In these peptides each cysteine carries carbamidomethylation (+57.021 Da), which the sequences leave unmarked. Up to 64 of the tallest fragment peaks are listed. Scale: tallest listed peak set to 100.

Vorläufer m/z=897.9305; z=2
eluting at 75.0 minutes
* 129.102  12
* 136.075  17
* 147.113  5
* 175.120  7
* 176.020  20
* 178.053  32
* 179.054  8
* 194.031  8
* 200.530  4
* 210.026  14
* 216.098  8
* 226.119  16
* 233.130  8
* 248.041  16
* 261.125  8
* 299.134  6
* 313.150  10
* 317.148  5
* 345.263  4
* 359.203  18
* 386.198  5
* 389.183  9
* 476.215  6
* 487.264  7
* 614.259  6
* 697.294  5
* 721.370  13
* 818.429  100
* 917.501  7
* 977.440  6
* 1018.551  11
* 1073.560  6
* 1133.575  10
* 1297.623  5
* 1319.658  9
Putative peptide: YPQSWDTVPPHQPSR - almost certain
PTMs: none | Calculated monoisotopic mass: 1793.8485 Da | Share of listed intensity explained: 64% | Cleavages seen: 11 of 14 | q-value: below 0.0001 | Organism: Leishmania tarentolae
Ion assignments: y7 818.43, y3 359.20, imm(Y) 136.08, internal PQ 226.12, y6 721.37, y9 1018.55, internal PQS 313.15, y10 1133.58, y11 1319.66, b3 389.18, b2 261.13, a2 233.13, internal QS 216.10, y1 175.12, y4 487.26, y8 917.50, internal PQSWD 614.26, b8 977.44, b4 476.22

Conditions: Organisms in this study: Leishmania tarentolae and Trypanosoma cruzi cruzi. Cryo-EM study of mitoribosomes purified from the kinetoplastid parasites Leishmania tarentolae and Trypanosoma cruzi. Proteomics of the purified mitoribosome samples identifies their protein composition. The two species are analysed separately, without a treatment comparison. Proteins were proteolysed with trypsin. Instrument: Q Exactive; fragmentation: HCD.